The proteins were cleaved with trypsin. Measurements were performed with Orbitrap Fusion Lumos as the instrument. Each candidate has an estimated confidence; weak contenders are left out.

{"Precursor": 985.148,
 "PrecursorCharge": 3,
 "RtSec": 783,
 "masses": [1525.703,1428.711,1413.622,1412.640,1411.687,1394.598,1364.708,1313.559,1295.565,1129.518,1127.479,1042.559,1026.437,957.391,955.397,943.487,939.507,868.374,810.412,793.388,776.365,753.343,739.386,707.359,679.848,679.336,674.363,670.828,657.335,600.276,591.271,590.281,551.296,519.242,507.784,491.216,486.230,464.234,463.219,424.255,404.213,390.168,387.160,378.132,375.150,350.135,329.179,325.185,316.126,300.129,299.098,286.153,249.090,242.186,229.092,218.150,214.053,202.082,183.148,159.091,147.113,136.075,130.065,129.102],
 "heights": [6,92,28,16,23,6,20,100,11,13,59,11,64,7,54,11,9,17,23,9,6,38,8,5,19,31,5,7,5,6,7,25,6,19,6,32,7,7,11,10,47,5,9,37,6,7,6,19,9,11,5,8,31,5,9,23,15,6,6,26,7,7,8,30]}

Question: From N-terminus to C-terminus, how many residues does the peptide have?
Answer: Its length is 27 residues.

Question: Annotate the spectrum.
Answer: 129.102 (y1-H2O) | 136.075 (Y immonium) | 147.113 (y1) | 159.091 (W immonium) | 202.082 (int SN) | 218.150 (y2) | 229.092 (int NN) | 242.186 (int LK) | 249.090 (b2) | 286.153 (int VW) | 300.129 (int NNA) | 316.126 (int SNN) | 325.185 (int PLN) | 329.179 (y3-H2O) | 350.135 (a3) | 375.150 (int TASD) | 378.132 (b3) | 387.160 (int SNNA) | 390.168 (int M(ox)EL) | 404.213 (y4) | 424.255 (int PLNV) | 463.219 (a4) | 491.216 (b4) | 519.242 (y5) | 590.281 (y6) | 670.828 (b12-NH3++) | 679.336 (b12++) | 753.343 (y7) | 868.374 (y8) | 943.487 (b8) | 955.397 (y9) | 1026.437 (y10) | 1042.559 (b9) | 1127.479 (y11) | 1295.565 (y12-H2O) | 1313.559 (y12) | 1364.708 (b13-CH4SO) | 1411.687 (b13-NH3) | 1412.640 (y13) | 1428.711 (b13) | 1525.703 (y14)

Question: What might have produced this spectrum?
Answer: TM(ox)ELKPLNVSNNALVWTASDYADGEAK - high

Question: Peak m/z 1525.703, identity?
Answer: The peak at m/z 1525.703 is the ion y14, which here means the last 14 residues (LVWTASDYADGEAK), charge 1+.

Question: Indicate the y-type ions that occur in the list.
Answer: y1, y2, y4, y5, y6, y7, y8, y9, y10, y11, y12, y13 and y14.

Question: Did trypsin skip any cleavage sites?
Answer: Missed cleavages: none.